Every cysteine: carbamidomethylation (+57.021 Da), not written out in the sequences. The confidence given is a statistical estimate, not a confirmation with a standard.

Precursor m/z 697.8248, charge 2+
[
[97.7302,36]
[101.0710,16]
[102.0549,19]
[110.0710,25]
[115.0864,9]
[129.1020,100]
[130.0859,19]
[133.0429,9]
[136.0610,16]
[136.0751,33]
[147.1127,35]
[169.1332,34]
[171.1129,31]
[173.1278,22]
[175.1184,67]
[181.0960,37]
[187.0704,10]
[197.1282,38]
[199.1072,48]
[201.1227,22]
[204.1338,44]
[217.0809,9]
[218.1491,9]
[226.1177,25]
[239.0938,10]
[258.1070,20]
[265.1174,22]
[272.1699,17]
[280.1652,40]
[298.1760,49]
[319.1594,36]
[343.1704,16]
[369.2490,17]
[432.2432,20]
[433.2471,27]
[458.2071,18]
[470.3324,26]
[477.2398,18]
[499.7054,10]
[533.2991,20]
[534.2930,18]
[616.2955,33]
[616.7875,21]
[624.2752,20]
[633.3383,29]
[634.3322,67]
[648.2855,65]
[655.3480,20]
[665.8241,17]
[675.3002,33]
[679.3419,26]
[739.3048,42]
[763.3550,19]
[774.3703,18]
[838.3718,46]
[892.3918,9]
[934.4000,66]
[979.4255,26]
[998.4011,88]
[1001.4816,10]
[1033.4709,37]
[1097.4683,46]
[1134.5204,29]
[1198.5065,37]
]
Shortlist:
- VPTVCVDM(+15.99)STNR, secure, 99%
Precursor mass error: +1.5 ppm
Matched intensity: 44%
Bonds covered: 9 of 11
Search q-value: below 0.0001
Protein match: Serine/threonine-protein kinase A-Raf (Araf, P04627)
Protein positions: 140-151
Neutral mass: 1393.635 Da
Order taken from the database: S9-N11
Peaks accounted for: 175.1184 = y1 | 477.2398 = y4 | 624.2752 = y5 | 739.3048 = y6 | 838.3718 = y7 | 998.4011 = y8 | 499.7054 = y8 2+ | 1097.4683 = y9 | 1198.5065 = y10 | 648.2855 = y11 2+ | 197.1282 = b2 | 298.1760 = b3 | 675.3002 = y6-CH4SO | 774.3703 = y7-CH4SO | 934.4000 = y8-CH4SO | 1033.4709 = y9-CH4SO | 1134.5204 = y10-CH4SO | 280.1652 = b3-H2O | 169.1332 = a2 | 665.8241 = p-CH4SO 2+ | 458.2071 = int(PTVC) | 133.0429 = imm(C(cam))

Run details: The sample originates from Mus musculus. The sample: material: whole brain; genotype: wild type (Grb2 fl/fl control). The enzyme used for digestion was trypsin. For these measurements the instrument was Q Exactive Plus and fragmentation was done by HCD.